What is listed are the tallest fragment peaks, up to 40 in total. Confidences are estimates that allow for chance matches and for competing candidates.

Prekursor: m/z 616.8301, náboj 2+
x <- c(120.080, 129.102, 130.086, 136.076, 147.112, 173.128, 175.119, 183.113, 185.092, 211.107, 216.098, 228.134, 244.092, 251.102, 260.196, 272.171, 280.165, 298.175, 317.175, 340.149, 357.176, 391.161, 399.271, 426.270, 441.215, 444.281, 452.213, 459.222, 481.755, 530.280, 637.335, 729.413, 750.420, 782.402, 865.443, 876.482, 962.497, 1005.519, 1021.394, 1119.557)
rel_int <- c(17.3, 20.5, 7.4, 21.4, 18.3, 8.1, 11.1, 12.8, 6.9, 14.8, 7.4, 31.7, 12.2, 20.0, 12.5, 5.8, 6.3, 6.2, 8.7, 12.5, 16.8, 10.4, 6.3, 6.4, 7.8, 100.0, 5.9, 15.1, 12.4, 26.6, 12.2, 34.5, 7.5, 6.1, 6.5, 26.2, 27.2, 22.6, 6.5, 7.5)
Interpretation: LNEFIGDPSLK
Estimated confidence: secure, 99%
PTMs: none; Molecular formula: C56H89N13O18; Calculated monoisotopic mass: 1231.6449 Da; Bond coverage: 7 of 10; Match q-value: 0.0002; Source protein: Oligomycin sensitivity conferral protein (g.11618, A0A1B6EK86); Residues: 70-80; Observed mass: 1231.646 Da
Assigned peaks:
120.080,imm(F)
129.102,y1-H2O
130.086,y1-NH3
147.112,y1
185.092,internal PS
211.107,b2-NH3
216.098,internal NE-CO
228.134,b2
244.092,internal NE
260.196,y2
280.165,internal PSL-H2O
298.175,internal PSL
340.149,b3-NH3
357.176,b3
391.161,internal NEF
426.270,y4-H2O
444.281,y4
729.413,y7
876.482,y8
1005.519,y9
1119.557,y10

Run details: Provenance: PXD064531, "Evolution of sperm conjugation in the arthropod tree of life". Recorded for this sample: organism: Cuerna striata; material: spermatostyles (pooled from several males); extract: SDS-PAGE gel slice, in-gel tryptic digest; fraction: gel slice 4. Enzymatic digestion was performed using trypsin. The mass spectrometer used for acquisition was Orbitrap Fusion Lumos.